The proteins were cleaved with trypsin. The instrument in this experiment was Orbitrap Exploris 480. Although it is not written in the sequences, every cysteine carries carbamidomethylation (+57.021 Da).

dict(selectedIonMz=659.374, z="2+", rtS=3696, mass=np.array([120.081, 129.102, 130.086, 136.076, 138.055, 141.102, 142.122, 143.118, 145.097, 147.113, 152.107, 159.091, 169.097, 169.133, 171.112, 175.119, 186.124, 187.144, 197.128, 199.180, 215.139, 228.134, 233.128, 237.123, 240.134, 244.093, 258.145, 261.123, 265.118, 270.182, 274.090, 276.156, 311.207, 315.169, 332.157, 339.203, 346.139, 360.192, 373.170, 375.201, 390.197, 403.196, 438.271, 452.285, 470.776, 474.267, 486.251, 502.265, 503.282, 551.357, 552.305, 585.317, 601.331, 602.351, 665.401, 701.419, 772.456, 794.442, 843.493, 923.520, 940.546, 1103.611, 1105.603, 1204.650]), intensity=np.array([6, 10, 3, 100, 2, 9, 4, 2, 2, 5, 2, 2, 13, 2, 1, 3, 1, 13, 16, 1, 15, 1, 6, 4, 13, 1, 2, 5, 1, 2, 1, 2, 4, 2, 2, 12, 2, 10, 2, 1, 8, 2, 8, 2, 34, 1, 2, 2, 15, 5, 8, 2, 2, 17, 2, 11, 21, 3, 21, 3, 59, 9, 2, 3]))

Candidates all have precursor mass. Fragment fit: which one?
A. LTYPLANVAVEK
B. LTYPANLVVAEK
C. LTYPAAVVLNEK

LTYPAAVVLNEK, choice C. b and y ions that find a matching peak: 9 for A, 10 for B and 14 for C.

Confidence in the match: very high, 99%
Assigned peaks: {"147.113": "y1", "276.156": "y2", "390.197": "y3", "503.282": "y4", "602.351": "y5", "701.419": "y6", "772.456": "y7", "843.493": "y8", "940.546": "y9", "470.776": "y9²⁺", "1103.611": "y10", "552.305": "y10²⁺", "1204.650": "y11", "215.139": "b2", "129.102": "y1-H2O", "130.086": "y1-NH3", "258.145": "y2-H2O", "373.170": "y3-NH3", "486.251": "y4-NH3", "923.520": "y9-NH3", "197.128": "b2-H2O", "360.192": "b3-H2O", "187.144": "a2", "141.102": "int(PA-CO)", "143.118": "int(AV-CO)", "169.097": "int(PA)", "171.112": "int(AV)", "228.134": "int(LN)", "233.128": "int(YP-CO)", "237.123": "int(TY-CO)", "240.134": "int(PAA)", "244.093": "int(NE)", "261.123": "int(YP)", "265.118": "int(TY)", "270.182": "int(AVV)", "339.203": "int(PAAV)", "403.196": "int(YPAA)", "438.271": "int(PAAVV)", "551.357": "int(PAAVVL)", "136.076": "Y immonium"}